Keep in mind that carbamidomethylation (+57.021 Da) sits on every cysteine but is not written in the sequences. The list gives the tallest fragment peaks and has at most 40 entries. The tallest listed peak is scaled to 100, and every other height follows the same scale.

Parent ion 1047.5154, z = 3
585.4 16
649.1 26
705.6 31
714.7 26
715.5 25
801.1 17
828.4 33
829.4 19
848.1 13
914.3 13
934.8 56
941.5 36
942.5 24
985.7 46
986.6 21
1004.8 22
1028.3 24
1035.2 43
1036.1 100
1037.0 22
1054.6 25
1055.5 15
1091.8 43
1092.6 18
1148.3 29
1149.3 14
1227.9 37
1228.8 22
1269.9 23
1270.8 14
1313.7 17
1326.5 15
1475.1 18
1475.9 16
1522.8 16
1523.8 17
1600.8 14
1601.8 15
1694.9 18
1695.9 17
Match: EPLPHLHFDVELLGDCDVIINELCHR (0.90)
Modified residues: only the fixed ones | Molecular formula: C138H214N38O42S2 | Calculated monoisotopic mass: 3139.5219 Da | Mass error: +0.8 ppm | Intensity explained: 68% | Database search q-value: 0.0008 | Precursor neutral mass: 3139.524 Da | Order taken from the database: P2-L3, P4-L6, H7-D9, V10-E11, G14-V18, N21-E22, L23-R26
Peak assignments:
mz,ion
585.4,y_4
714.7,b_12(2+) or y_5
801.1,y_13(2+)
828.4,y_6
829.4,y_6 M+1
848.1,b_15-H2O(2+)
914.3,y_15(2+)
934.8,y_23(3+)
941.5,y_7
942.5,y_7 M+1
985.7,b_17-H2O(2+)
1004.8,y_25(3+)
1028.3,y_17(2+)
1035.2,b_18-H2O(2+)
1054.6,y_8
1055.5,y_8 M+1
1091.8,b_19-H2O(2+)
1148.3,b_20-H2O(2+)
1227.9,y_20(2+)
1269.9,b_22-H2O(2+)
1326.5,b_23-H2O(2+)
1475.1,b_25-H2O(2+) or b_25-NH3(2+)
1522.8,b_13-H2O
1523.8,b_13-H2O M+1
1600.8,y_13
1601.8,y_13 M+1
1694.9,b_15-H2O
1695.9,b_15-H2O M+1

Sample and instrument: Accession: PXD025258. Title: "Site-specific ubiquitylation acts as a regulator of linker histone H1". The sample: method: intact protein mass, micrOTOF II ESI-TOF. Digestion enzyme: trypsin. Tandem mass spectra were obtained by CID. The fragment scans are low resolution (about ±0.5 m/z).